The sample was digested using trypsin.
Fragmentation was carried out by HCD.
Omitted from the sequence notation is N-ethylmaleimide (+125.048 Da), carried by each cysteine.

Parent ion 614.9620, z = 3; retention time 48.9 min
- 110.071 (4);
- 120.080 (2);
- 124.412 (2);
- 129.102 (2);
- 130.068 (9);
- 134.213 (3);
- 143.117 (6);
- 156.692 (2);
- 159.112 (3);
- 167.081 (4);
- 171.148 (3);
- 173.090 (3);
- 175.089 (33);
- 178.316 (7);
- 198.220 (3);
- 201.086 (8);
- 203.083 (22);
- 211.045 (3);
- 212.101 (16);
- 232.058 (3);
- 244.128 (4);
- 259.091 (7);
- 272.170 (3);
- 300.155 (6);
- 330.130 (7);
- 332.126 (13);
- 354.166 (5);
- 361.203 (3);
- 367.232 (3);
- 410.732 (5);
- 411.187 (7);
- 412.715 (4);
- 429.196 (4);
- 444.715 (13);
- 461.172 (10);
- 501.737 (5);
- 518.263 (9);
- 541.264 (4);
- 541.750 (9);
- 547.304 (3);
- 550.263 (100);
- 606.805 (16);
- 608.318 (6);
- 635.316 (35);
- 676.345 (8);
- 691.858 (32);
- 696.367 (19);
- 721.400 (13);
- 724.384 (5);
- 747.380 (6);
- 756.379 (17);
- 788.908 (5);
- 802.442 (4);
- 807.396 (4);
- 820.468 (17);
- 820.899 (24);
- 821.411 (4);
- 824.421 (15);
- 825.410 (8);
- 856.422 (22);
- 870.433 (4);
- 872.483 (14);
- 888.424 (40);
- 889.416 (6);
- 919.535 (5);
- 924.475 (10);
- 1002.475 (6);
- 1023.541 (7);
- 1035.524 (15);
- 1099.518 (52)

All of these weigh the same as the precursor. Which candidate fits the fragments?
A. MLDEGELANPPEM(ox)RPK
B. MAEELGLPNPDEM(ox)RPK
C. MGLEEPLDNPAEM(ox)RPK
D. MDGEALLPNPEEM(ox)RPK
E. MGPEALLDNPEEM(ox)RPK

Answer: B
Ion types: b and y; matched: 4 for A, 17 for B, 4 for C, 3 for D and 3 for E.

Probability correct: 99%
Peak annotations:
129.102,y1-H2O
173.090,int. AE-CO
175.089,a2
201.086,int. AE
203.083,b2
212.101,int. PN
259.091,int. EE
300.155,int. ELG
330.130,int. AEE
332.126,b3
412.715,y7-CH4SO++
429.196,int. EELG
444.715,y7++
461.172,b4
501.737,y8++
518.263,y9-CH4SO++
541.750,y9-NH3++
547.304,y4
550.263,y9++
606.805,y10++
635.316,y11++
676.345,y5
691.858,y12++
724.384,y13-CH4SO++
747.380,y13-H2O++
756.379,y13++
820.899,y14++
824.421,y7-CH4SO
856.422,y15++
888.424,y7
1002.475,y8
1035.524,y9-CH4SO
1099.518,y9